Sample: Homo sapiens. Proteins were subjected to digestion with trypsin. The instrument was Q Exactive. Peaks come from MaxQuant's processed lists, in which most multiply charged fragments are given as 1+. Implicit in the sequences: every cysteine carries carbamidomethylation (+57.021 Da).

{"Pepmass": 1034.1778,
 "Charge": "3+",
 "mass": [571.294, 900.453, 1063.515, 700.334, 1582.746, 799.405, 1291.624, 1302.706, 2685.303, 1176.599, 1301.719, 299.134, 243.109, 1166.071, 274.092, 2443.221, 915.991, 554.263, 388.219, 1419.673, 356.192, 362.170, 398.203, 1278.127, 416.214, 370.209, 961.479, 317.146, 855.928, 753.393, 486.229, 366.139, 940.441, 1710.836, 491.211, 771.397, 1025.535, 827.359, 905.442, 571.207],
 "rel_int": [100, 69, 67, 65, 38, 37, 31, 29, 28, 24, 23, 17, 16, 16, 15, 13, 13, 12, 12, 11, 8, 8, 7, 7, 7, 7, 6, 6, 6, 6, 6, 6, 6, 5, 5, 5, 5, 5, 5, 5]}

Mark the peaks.
571.29 [y5] | 700.33 [y6 +E] | 799.41 [y7 +V] | 900.45 [y8 +T] | 1063.52 [y9 +Y] | 1176.60 [y10 +L] | 1291.62 [y11 +D] | 1419.67 [y12 +Q] | 1582.75 [y13 +Y] | 1710.84 [y14 +K] | 855.93 [y14++] | 2443.22 [y20] | 2685.30 [y22 +NQ] | 317.15 [b4] | 416.21 [b5 +V] | 771.40 [b8 +NQL] | 905.44 [b16++] | 554.26 [y5-NH3] | 299.13 [b4-H2O] | 398.20 [b5-H2O] | 753.39 [b8-H2O] | 388.22 [a5] | 243.11 [int NQ] | 356.19 [int NQL]

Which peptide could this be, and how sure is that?
TASGVNQLVDIYEKYQDLYTVEPNNAR
ID confidence: very strong, 99%
Could also be: none close

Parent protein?
Voltage-dependent calcium channel subunit alpha-2/delta-1 (CACNA2D1, P54289), residues 50 to 76.

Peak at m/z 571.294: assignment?
The annotation at m/z 571.294 is y5, which stands for the last 5 residues (PNNAR), charge 1+.

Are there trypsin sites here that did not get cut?
The sequence shows 1: after K14.

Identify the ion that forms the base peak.
m/z 571.294 is assigned as y5, that is, the last 5 residues (PNNAR), charge 1+.